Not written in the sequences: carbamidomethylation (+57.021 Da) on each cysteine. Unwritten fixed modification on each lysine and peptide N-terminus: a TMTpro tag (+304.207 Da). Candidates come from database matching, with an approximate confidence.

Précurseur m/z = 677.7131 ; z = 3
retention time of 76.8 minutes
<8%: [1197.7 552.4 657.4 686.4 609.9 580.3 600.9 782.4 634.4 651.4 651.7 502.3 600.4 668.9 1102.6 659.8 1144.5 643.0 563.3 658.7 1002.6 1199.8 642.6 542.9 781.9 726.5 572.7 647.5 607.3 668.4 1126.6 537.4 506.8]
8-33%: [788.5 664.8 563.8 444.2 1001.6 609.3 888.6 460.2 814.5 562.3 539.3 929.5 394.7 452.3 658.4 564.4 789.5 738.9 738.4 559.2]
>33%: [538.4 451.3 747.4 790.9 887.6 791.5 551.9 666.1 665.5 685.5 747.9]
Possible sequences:
1) GAEIIVNTDEFSK	secure
Modifications: only the fixed ones
Calculated mass: 2030.1181 Da
Error: -0.3 ppm
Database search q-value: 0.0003
From protein: 2-oxoglutarate oxidoreductase, alpha subunit (KY5_4744c, A0A291QDR7)
Precursor neutral mass: 2030.117 Da
Identified fragments:
- 451.3: y1
- 538.4: y2
- 685.5: y3
- 814.5: y4
- 929.5: y5
- 1144.5: y7
- 572.7: y7 2+
- 562.3: b3
- 788.5: b5
- 887.6: b6
- 444.2: b6 2+
- 1001.6: b7
- 1102.6: b8
- 551.9: b8 2+
- 609.3: b9 2+
- 747.4: b11 2+
- 790.9: b12 2+
- 668.4: y3-NH3
- 506.8: y6-H2O 2+
- 1126.6: y7-H2O
- 563.8: y7-H2O 2+
- 726.5: y10-H2O 2+
- 657.4: b4-H2O
- 658.4: b4-NH3
- 542.9: b8-H2O 2+
- 600.4: b9-H2O 2+
- 664.8: b10-H2O 2+
- 738.4: b11-H2O 2+
- 452.3: y1 M+1
- 539.3: y2 M+1
- 563.3: b3 M+1
- 686.4: y3 M+1
- 789.5: b5 M+1
- 888.6: b6 M+1
- 1002.6: b7 M+1

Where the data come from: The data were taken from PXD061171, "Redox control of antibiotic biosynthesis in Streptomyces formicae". The biological source of the sample is Streptomyces formicae. Sample details: material: whole-cell biomass; medium: SFM agar; time: 5 days growth. enzyme=trypsin. Fragment spectra were generated by CID and measured on Orbitrap Eclipse. Fragment masses are of low resolution, good to about 0.5 m/z.